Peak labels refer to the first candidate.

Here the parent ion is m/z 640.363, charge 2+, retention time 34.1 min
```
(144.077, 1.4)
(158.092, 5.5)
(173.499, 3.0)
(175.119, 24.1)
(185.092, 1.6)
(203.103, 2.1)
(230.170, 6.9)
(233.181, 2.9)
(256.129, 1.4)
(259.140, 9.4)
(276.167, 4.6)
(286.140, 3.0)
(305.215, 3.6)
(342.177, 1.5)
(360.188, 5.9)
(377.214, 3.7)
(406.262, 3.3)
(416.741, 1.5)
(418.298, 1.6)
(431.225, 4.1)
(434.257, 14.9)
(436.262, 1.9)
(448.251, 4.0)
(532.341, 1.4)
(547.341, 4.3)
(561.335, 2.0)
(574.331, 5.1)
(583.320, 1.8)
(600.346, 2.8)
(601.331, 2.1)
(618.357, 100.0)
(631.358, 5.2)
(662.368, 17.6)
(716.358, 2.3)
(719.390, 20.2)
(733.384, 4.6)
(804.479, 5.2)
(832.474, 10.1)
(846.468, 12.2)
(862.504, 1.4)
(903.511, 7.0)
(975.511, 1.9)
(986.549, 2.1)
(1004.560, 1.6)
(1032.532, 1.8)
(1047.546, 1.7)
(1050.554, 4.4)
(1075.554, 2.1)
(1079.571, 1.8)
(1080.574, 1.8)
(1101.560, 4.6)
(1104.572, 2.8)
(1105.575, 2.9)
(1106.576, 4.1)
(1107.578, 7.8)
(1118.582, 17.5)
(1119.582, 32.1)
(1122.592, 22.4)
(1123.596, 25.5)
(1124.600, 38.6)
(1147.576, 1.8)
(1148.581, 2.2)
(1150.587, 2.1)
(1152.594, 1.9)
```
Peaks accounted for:
- y1, 175.119
- y2, 276.167
- y3, 377.214
- y4, 448.251
- y5, 561.335
- y6, 618.357
- y7, 733.384
- y8, 846.468
- b1, 434.257
- b2, 547.341
- b3, 662.368
- b4, 719.390
- b5, 832.474
- b6, 903.511
- b7, 1004.560
- y1-NH3, 158.092
- y2-NH3, 259.140
- y3-NH3, 360.188
- y4-NH3, 431.225
- y6-H2O, 600.346
- y6-NH3, 601.331
- y7-NH3, 716.358
- b7-H2O, 986.549
- a1, 406.262
- a5, 804.479
- precursor-H2O++, 631.358
- internal TT-H2O, 185.092
- internal TT, 203.103
- internal IDG, 286.140
- cleaved tag, 305.215
Ranking:
1. (+304.21)-EIDGIATTR (prob. 99%)
Calculated monoisotopic mass: 1278.7104 Da | Protein: protein-tyrosine-phosphatase (Ptprd, A0ABK0LD14) | Measured neutral mass: 1278.711 Da

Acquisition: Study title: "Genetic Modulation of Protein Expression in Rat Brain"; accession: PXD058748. This one is from Rattus norvegicus. Recorded for this sample: material: whole brain. The sample was digested using trypsin. MS/MS on Orbitrap Fusion, fragmentation by HCD.